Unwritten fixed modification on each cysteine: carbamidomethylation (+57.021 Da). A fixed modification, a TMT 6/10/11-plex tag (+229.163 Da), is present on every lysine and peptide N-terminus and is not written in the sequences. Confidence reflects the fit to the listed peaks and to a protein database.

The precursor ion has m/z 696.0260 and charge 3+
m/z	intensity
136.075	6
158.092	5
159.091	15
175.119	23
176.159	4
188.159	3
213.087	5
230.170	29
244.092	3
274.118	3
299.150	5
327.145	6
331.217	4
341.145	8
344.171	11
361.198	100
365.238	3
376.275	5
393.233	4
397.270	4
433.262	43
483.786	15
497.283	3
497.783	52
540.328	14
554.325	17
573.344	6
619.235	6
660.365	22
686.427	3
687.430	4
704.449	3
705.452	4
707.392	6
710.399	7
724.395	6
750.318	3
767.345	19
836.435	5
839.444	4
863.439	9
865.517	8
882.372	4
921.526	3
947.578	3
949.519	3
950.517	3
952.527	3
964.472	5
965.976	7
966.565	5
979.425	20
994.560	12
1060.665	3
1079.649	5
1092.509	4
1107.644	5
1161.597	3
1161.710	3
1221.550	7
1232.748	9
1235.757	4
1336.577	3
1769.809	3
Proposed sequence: YKDEIPDQYDWR (confidence 0.99)
Modifications: only the fixed ones
Calculated mass: 2085.0573 Da
Precursor mass error: -0.5 ppm
Explained intensity: 74%
Backbone bonds with an ion: 10 of 11
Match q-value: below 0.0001
Protein's organism: Drosophila melanogaster
Ion assignments: imm(Y) (136.08); y(1)-NH3 (158.09); imm(W) (159.09); y(1) (175.12); internal PD (213.09); cleaved tag (230.17); internal DQ (244.09); internal PDQ (341.15); y(2)-NH3 (344.17); y(2) (361.20); a(1) (365.24); b(1) (393.23); b(3)^2 (433.26); b(4)^2 (497.78); b(5)^2 (554.33); internal PDQYD (619.24); b(7)^2 (660.37); b(8)^2 (724.40); y(5)-NH3 (750.32); y(5) (767.35); b(10)^2 (863.44); b(3) (865.52); y(6) (882.37); a(4) (966.57); y(7) (979.43); b(4) (994.56); a(5) (1079.65); y(8) (1092.51); b(5) (1107.64); y(9) (1221.55); y(10) (1336.58)

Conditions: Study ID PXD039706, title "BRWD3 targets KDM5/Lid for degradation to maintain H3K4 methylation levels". Organism of origin: Drosophila melanogaster. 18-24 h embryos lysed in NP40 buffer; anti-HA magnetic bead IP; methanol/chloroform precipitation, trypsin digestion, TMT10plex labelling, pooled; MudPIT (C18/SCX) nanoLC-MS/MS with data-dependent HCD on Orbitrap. Recorded for this sample: material: embryos; time: 18-24 h after egg laying; extract: anti-HA immunoprecipitation; mixed conditions: BRWD3-HA IP and Oregon-R control IP, 3 replicates each. Proteins were cut into peptides with trypsin. The peptide ions were fragmented by HCD; the mass spectrometer was Orbitrap Fusion.